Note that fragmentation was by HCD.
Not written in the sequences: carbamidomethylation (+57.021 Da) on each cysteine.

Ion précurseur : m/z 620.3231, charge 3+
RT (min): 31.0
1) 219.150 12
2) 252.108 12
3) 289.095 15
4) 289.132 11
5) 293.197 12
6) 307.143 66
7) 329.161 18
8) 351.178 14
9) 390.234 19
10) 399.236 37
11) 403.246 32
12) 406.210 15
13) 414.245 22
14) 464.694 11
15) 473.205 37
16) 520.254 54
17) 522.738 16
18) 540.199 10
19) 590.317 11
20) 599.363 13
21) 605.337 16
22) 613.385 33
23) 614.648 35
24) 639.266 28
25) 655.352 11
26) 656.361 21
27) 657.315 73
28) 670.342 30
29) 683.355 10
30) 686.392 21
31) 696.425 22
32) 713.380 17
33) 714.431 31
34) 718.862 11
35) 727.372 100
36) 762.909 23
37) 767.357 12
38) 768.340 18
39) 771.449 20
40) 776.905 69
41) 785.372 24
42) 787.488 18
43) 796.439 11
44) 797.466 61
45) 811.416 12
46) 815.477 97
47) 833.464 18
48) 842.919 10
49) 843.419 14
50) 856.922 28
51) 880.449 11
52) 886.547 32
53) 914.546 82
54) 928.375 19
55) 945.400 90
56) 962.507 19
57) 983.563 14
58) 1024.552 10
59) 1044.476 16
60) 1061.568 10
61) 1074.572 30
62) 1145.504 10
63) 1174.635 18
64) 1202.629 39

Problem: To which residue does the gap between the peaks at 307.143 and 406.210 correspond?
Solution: They sit 99.067 apart, and that matches valine (V) (residue mass 99.068).

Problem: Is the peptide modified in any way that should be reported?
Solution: No, none.

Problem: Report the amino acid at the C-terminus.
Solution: K (lysine).

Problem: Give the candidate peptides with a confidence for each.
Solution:
1. VFRPITTVCQHNVCK, probability 0.99

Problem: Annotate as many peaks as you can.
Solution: {"219.150": "a2", "252.108": "int HN", "289.095": "int CQ", "289.132": "y2-H2O", "307.143": "y2", "329.161": "y5(2+)", "351.178": "int HNV", "399.236": "b7-H2O(2+)", "403.246": "b3", "406.210": "y3", "464.694": "y7-NH3(2+)", "473.205": "y7(2+)", "520.254": "y4", "522.738": "y8(2+)", "540.199": "int CQHN", "613.385": "b5", "614.648": "precursor-NH3(3+)", "657.315": "y5", "670.342": "b11(2+)", "696.425": "b6-H2O", "714.431": "b6", "718.862": "b12-NH3(2+)", "727.372": "b12(2+)", "768.340": "y6-NH3", "776.905": "b13(2+)", "785.372": "y6", "787.488": "a7", "797.466": "b7-H2O", "815.477": "b7", "856.922": "b14(2+)", "880.449": "y14(2+)", "886.547": "a8", "914.546": "b8", "928.375": "y7-NH3", "945.400": "y7", "1044.476": "y8", "1074.572": "b9", "1145.504": "y9", "1174.635": "a10", "1202.629": "b10"}

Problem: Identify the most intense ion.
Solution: Identity of m/z 727.372: b12(2+) - the first 12 residues (VFRPITTVCQHN), charge 2+.